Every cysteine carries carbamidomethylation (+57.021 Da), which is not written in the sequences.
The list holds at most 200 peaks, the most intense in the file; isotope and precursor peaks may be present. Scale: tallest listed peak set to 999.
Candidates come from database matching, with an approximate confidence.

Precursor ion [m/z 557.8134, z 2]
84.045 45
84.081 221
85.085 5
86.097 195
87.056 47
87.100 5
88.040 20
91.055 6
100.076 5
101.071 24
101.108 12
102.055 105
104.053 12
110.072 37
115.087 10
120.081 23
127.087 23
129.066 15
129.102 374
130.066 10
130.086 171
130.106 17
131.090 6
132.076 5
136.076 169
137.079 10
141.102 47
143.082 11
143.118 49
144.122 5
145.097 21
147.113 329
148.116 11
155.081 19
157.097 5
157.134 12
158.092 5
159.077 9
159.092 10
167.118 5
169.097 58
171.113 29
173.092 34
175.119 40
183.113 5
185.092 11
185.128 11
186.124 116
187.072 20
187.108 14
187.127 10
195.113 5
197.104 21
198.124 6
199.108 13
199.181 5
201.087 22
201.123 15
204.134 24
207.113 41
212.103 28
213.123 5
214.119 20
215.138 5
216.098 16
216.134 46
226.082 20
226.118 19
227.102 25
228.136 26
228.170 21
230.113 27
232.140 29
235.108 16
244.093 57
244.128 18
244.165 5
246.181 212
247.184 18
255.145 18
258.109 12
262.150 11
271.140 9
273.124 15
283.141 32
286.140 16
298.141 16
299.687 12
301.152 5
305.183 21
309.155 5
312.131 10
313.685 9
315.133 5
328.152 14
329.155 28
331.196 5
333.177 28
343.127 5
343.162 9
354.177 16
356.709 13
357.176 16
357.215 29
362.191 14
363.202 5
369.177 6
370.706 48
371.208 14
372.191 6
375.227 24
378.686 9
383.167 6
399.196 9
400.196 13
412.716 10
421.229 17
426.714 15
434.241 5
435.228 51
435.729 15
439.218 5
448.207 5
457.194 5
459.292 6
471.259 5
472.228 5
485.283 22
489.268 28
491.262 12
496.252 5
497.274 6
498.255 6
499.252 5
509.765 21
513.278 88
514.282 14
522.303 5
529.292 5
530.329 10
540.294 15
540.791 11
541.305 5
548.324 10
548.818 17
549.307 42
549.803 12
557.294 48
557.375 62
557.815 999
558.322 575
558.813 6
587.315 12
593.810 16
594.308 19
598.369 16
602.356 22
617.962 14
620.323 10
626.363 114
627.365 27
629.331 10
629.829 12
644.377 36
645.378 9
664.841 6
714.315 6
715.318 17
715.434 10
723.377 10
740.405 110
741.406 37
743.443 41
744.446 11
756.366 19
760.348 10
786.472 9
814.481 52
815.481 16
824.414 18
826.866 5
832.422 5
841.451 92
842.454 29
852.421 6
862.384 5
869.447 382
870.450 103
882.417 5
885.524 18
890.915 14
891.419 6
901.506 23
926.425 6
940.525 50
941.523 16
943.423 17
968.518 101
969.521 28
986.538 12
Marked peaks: 147.113 -> y(1), 246.181 -> y(2), 459.292 -> y(4), 530.329 -> y(5), 644.377 -> y(6), 743.443 -> y(7), 814.481 -> y(8), 885.524 -> y(9), 129.066 -> b(2), 230.113 -> b(3), 301.152 -> b(4), 372.191 -> b(5), 471.259 -> b(6), 869.447 -> b(10), 968.518 -> b(11), 129.102 -> y(1)-H2O, 130.086 -> y(1)-NH3, 228.170 -> y(2)-H2O, 212.103 -> b(3)-H2O, 283.141 -> b(4)-H2O, 354.177 -> b(5)-H2O, 852.421 -> b(10)-NH3, 101.071 -> a(2), 841.451 -> a(10), 940.525 -> a(11), 549.307 -> precursor-NH3(2+), 557.815 -> precursor(2+), 226.118 -> internal-ATA-H2O, 244.128 -> internal-ATA, 399.196 -> internal-VNAN, 84.081 -> Imm-K-NH3, 87.056 -> Imm-N, 101.108 -> Imm-K, 85.085 -> Imm-K-NH3 M+1, 130.106 -> y(1)-H2O M+1, 131.090 -> y(1)-NH3 M+1, 148.116 -> y(1) M+1, 247.184 -> y(2) M+1, 549.803 -> precursor-NH3(2+) M+1, 558.322 -> precursor(2+) M+1, 645.378 -> y(6) M+1, 744.446 -> y(7) M+1, 815.481 -> y(8) M+1, 842.454 -> a(10) M+1, 870.450 -> b(10) M+1, 941.523 -> a(11) M+1, 969.521 -> b(11) M+1
Rank 1: GATAAVNANVVK
Confidence: confident, 99%
Modified residues: none; Calculated mass: 1113.6142 Da; Explained intensity: 57%; Bonds covered: 9 of 11; Order not shown by the fragments: G1-A2, N9-V10

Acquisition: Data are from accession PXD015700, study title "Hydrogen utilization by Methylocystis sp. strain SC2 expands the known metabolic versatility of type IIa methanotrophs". Sample source (organism): Methylocystis hydrogenophila. Enzyme: trypsin. What were the spectra measured on? Q Exactive.